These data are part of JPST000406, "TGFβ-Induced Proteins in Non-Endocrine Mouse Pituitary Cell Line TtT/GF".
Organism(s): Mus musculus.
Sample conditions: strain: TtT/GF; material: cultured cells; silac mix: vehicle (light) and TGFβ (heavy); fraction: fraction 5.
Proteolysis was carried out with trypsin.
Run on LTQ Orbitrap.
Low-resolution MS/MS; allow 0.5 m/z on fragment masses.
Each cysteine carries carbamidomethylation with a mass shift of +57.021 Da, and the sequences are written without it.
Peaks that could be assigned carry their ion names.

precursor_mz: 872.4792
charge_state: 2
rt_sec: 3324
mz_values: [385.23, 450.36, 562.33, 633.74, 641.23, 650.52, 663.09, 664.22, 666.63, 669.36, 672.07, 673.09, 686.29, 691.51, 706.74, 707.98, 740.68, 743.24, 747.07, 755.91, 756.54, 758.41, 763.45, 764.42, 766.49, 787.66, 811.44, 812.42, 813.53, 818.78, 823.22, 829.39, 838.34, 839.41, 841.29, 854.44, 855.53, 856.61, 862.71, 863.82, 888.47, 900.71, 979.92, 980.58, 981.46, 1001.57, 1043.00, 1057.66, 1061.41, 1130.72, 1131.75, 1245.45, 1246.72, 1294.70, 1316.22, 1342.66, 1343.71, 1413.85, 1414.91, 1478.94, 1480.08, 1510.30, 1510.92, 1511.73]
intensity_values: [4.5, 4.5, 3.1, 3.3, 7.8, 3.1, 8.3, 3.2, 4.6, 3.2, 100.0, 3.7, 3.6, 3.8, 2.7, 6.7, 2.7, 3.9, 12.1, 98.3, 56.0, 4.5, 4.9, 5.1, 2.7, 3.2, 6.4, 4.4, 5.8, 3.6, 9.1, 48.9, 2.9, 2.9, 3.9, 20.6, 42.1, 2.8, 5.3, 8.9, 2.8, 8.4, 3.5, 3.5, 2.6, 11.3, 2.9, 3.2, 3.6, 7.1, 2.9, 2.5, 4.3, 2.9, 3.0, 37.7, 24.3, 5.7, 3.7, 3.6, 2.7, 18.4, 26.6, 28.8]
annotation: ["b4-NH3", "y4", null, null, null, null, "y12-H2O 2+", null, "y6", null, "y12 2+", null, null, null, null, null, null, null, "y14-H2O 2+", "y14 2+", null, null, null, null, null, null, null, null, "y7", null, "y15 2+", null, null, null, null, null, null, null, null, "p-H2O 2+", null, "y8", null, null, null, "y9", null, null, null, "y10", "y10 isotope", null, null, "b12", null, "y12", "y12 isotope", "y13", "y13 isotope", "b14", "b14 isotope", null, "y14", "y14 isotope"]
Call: VK(+6)PAPDETSFSEALLK(+6) (prob. 99%)
Formula: C66[13C]12H126N18O26 | Theoretical neutral mass: 1742.9493 Da | Error: -3.1 ppm | Intensity explained: 57% | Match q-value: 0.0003 | Source protein: Interleukin enhancer-binding factor 2 (Ilf2, Q9CXY6) | Taxon: Mus musculus | Order not shown by the fragments: P5-D6, S11-E12, A13-L14, L15-K16